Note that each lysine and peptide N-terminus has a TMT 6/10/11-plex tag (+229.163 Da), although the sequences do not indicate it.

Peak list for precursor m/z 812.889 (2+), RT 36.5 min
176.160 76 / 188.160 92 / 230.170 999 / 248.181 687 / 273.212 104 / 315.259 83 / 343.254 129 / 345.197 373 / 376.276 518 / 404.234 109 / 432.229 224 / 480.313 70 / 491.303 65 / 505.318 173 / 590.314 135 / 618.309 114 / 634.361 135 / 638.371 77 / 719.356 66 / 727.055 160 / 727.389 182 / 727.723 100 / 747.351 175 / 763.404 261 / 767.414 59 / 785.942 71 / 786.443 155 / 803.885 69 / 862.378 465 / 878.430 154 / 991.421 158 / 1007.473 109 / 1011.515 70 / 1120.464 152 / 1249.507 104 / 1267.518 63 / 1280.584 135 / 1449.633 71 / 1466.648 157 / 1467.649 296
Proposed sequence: DSWEDEEEK
Match confidence: firm, 99%
Not ruled out: n/a
PTMs: only the fixed ones | Molecular formula: C64[13C]8H107N13[15N]2O27 | Theoretical neutral mass: 1623.7670 Da | Matched intensity: 63% | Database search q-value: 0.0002
Labelled peaks: tag ion at 230.170 | b1 at 345.197 | y1 at 376.276 | a2 at 404.234 | b2 at 432.229 | y2 at 505.318 | a3 at 590.314 | b3 at 618.309 | y3 at 634.361 | a4 at 719.356 | b4 at 747.351 | y4 at 763.404 | precursor-H2O++ at 803.885 | b5 at 862.378 | y5 at 878.430 | b6 at 991.421 | y6 at 1007.473 | b7 at 1120.464 | b8 at 1249.507 | y8 at 1280.584

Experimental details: Source organism: Drosophila melanogaster. Experimental condition: run type: fraction series; strain: w1118; material: thorax (skeletal muscle), male; mixed conditions: age 1 week and 8 weeks; fraction: 13. Peptides were generated by digestion with trypsin. Spectra were recorded on Orbitrap Fusion using HCD fragmentation.